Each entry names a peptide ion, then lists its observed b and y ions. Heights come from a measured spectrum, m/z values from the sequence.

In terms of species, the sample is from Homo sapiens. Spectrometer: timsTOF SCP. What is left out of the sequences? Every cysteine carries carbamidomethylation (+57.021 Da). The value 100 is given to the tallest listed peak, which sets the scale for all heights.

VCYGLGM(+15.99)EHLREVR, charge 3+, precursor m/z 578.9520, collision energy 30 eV
260.106 ... 26 "b2"
274.187 ... 15 "y2"
280.169 ... 3 "y4 2+"
336.711 ... 2 "y5 2+"
403.230 ... 5 "y3"
405.241 ... 2 "y6 2+"
423.170 ... 5 "b3"
469.762 ... 6 "y7 2+"
480.191 ... 3 "b4"
543.280 ... 3 "y8 2+"
559.331 ... 3 "y4"
571.790 ... 14 "y9 2+"
593.275 ... 3 "b5"
628.332 ... 8 "y10 2+"
650.297 ... 3 "b6"
656.843 ... 43 "y11 2+"
672.415 ... 1 "y5"
731.334 ... 2 "b12 2+"
738.375 ... 100 "y12 2+"
809.474 ... 2 "y6"
818.390 ... 28 "y13 2+"
1063.434 ... 1 "b9"
1142.573 ... 1 "y9"

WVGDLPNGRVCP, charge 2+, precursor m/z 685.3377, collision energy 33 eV
343.176 ... 72 "b3"
458.203 ... 30 "b4"
571.287 ... 95 "b5"
588.292 ... 33 "y5"
702.335 ... 100 "y6"
799.388 ... 92 "y7"
912.472 ... 71 "y8"
1084.520 ... 91 "y10"

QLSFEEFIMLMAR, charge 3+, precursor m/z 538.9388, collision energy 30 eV
377.197 ... 68 "y3"
490.281 ... 51 "y4"
621.321 ... 61 "y5"
734.336 ... 100 "b6"
734.405 ... 65 "y6"
881.404 ... 33 "b7"
881.474 ... 48 "y7"

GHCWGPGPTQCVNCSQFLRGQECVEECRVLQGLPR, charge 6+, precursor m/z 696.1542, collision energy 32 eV
376.650 ... 85 "b7 2+"
442.277 ... 66 "y4"
539.730 ... 100 "b10 2+"
541.198 ... 61 "b4"
549.814 ... 73 "y9 2+"
570.336 ... 24 "y5"
598.219 ... 63 "b5"
619.745 ... 87 "b11 2+"
669.279 ... 72 "b12 2+"
678.856 ... 91 "y11 2+"
728.390 ... 72 "y12 2+"
752.293 ... 37 "b7"
849.832 ... 36 "b15 2+"
950.394 ... 32 "b9"
1078.452 ... 77 "b10"

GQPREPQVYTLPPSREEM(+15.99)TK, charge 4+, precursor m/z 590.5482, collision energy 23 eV
397.201 ... 52 "b7 2+"
446.735 ... 31 "b8 2+"
524.238 ... 100 "y4"
528.267 ... 71 "b9 2+"
652.829 ... 67 "y11 2+"
734.361 ... 62 "y12 2+"